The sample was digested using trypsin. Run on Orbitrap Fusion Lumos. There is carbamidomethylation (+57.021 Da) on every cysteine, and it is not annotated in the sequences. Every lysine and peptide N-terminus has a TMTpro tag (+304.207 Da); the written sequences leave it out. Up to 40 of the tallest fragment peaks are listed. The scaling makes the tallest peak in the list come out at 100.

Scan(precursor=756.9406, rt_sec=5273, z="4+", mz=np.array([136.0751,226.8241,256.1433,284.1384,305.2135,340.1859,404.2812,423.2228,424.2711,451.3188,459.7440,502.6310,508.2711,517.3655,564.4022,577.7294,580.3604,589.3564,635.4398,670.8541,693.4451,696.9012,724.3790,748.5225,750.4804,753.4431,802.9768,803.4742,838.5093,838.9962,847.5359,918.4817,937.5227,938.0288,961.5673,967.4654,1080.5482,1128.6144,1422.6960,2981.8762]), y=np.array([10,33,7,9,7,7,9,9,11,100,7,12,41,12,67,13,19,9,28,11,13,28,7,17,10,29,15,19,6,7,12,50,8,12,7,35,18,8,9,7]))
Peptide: not identified
Observed mass: 3023.733 Da